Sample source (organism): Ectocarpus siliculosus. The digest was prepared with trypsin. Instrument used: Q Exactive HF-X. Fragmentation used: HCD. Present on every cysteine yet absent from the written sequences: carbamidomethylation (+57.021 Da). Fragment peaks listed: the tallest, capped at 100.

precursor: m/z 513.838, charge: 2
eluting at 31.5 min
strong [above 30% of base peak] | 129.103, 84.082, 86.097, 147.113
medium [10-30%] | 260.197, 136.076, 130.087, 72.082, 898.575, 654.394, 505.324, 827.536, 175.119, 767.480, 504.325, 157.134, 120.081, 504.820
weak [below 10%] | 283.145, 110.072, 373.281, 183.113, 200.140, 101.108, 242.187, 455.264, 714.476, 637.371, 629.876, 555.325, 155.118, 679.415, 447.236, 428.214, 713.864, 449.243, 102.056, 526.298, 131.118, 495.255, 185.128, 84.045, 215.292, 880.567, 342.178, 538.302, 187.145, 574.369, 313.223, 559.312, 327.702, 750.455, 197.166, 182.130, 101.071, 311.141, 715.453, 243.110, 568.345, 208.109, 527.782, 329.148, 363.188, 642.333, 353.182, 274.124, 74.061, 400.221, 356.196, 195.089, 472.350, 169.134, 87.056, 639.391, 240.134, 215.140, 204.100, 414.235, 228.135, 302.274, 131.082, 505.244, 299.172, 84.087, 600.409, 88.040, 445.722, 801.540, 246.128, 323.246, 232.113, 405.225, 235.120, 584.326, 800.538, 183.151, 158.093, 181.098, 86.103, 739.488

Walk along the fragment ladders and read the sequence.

The 2+ precursor at m/z 513.838 corresponds to a neutral mass of 1025.661 Da.

y ladder from the C-terminus, baseline water + proton = 19.018:
y1 147.113: +128.095 = K
y2 260.197: +113.084 = L/I
y3 373.281: +113.084 = L/I
y4 472.350: +99.069 = V
y5 600.409: +128.059 = Q
y7 827.536: +227.127 = a gap that fits A + R, or L/I + N, or Q + V (order open)
y8 898.575: +71.039 = A
Gap between the last y ion and the whole peptide (MH+): 128.09 = K

b ladder, read from the N-terminal end, beginning with a proton (1.007):
b2 200.140: +199.133 = a gap that fits A + K (order open)
b3 313.223: +113.083 = L/I
b5 555.325: +242.102 = a gap that fits N + Q (order open)
b6 654.394: +99.069 = V
b7 767.480: +113.086 = L/I
b8 880.567: +113.087 = L/I
The last b ion falls 128.09 short of MH+ minus water, which corresponds to K

Given the precursor mass, the b ion at 313.223 and the y ion at 600.409 break bonds that are 114.04 apart: N

The match is the peptide KALNQVILK. Its calculated mass is 1025.660 Da. The masses do not tell L from I, so that choice is not read from the ladders.

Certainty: 0.99
Matched peaks:
y1 +K 147.113
y2 +L 260.197
y3 +I 373.281
y4 +V 472.350
y5 +Q 600.409
y7 +LN 827.536
y8 +A 898.575
b2 +KA 200.140
b3 +L 313.223
b5 +NQ 555.325
b6 +V 654.394
b6^2+ 327.702
b7 +I 767.480
b8 +L 880.567
y1-H2O 129.103
y1-NH3 130.087
y2-H2O 242.187
b2-H2O 182.130
b2-NH3 183.113
b5-NH3 538.302
b6-NH3 637.371
b7-NH3 750.455
a1 101.108
a7 739.488
parent-NH3^2+ 505.324
int(ALN) 299.172
int(NQV) 342.178
int(LNQ) 356.196
int(LNQV) 455.264
imm. V 72.082
imm. Q-NH3 84.045
imm. K-NH3 84.082
imm. L/I 86.097
imm. N 87.056
imm. Q 101.071